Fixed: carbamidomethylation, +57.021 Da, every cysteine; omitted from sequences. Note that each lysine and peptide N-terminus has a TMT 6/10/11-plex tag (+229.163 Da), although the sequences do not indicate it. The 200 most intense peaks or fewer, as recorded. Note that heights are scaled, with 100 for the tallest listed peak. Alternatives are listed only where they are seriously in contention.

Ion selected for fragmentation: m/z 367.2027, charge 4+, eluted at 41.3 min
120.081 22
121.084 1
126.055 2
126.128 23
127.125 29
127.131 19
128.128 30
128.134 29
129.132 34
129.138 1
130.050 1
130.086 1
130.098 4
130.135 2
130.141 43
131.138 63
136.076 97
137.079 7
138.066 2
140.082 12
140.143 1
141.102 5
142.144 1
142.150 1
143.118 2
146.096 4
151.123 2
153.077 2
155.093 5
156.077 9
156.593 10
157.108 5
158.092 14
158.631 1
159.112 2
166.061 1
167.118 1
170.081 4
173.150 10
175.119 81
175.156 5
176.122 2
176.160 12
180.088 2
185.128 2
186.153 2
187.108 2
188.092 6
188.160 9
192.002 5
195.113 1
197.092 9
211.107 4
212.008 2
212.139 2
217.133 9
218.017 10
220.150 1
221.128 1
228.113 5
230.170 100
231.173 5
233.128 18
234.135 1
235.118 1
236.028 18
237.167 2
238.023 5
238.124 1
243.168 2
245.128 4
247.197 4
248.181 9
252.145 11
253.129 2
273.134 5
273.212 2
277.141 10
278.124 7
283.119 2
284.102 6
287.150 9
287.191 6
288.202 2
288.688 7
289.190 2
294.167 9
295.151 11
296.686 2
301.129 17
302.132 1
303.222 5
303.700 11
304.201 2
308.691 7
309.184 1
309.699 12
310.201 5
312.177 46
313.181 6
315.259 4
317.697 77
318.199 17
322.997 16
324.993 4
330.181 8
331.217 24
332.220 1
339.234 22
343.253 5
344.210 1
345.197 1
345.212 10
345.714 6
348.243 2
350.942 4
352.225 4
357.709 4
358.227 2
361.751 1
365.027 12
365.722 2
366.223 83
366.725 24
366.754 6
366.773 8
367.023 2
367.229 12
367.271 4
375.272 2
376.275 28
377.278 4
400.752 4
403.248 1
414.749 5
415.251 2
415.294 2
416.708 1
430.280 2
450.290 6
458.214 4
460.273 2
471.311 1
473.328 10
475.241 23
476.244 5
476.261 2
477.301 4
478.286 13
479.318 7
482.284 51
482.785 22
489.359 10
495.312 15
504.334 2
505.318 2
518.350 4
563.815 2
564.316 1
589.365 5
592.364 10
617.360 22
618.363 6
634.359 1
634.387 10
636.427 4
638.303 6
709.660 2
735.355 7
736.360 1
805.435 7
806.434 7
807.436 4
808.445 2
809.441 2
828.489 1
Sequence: TFRPPYYHR
Estimated confidence: very strong
Monoisotopic mass: 1464.7829 Da
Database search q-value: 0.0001
Taxon: Mus musculus
Observed mass: 1464.782 Da
Stretches of unproven order: none
Ions assigned: 230.170 whole tag; 136.076 imm. Y; 175.119 y1; 317.697 b3++; 131.138 tag reporter; 312.177 y2; 130.141 tag reporter; 129.132 tag reporter; 128.128 tag reporter; 127.125 tag reporter; 128.134 tag reporter; 331.217 b1; 126.128 tag reporter; 475.241 y3; 617.360 b3-NH3; 120.081 imm. F; 127.131 tag reporter; 318.199 b3++ iso1; 301.129 internal YH; 158.092 y1-NH3; 478.286 b2; 295.151 y2-NH3; 156.593 y2++; 634.387 b3; 294.167 y2-H2O; 137.079 imm. Y iso1; 735.355 y5; 308.691 b3-H2O++; 638.303 y4; 313.181 y2 iso1; 450.290 a2; 618.363 b3-NH3 iso1; 414.749 b5++; 157.108 y1-H2O; 476.244 y3 iso1; 303.222 a1; 231.173 whole tag iso1; 273.134 internal YH-CO; 357.709 b4-NH3++; 458.214 y3-NH3; 415.251 b5++ iso1; 176.122 y1 iso1; 130.135 tag reporter; 460.273 b2-H2O; 332.220 b1 iso1; 238.124 y3++; 309.184 b3-NH3++; 828.489 b5; 167.118 internal PP-CO; 736.360 y5 iso1; 195.113 internal PP; 416.708 y6++; 129.138 tag reporter; 121.084 imm. F iso1; 302.132 internal YH iso1

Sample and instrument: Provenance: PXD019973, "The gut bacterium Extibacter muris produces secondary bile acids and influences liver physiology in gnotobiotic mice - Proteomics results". The sample is from Mus musculus. Experimental condition: material: liver. enzyme=trypsin. These spectra were measured on Q Exactive HF.